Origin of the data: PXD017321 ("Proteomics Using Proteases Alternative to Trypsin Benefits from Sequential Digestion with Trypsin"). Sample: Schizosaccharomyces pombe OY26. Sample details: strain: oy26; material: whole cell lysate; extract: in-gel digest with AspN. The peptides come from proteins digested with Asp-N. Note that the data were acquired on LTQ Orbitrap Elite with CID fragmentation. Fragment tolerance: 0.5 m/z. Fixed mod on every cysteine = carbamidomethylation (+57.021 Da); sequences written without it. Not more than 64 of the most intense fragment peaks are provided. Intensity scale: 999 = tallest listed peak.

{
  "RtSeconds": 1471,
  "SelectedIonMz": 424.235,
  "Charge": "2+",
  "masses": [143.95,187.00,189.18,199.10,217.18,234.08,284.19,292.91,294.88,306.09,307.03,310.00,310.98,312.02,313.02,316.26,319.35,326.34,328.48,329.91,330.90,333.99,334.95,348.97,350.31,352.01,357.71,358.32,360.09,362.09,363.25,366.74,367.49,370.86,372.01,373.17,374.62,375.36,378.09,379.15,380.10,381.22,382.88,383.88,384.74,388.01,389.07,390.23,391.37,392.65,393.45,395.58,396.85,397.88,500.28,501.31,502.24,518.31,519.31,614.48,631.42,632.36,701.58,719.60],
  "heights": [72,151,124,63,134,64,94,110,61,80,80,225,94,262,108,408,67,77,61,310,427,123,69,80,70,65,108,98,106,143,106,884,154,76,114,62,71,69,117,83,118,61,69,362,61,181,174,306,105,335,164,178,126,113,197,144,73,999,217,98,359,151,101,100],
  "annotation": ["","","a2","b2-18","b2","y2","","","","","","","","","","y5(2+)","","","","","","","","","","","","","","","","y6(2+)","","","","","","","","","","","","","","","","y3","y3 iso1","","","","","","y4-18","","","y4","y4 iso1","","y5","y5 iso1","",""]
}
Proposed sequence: DTIQRSK, probability 99%
Modified residues: none; Formula: C34H62N12O13; Matched intensity: 38%; Bonds covered: 5 of 6; Protein: Probable nucleoporin C890.06 (SPAC890.06, Q9URX8); Taxon: Schizosaccharomyces pombe; Neutral mass: 846.455 Da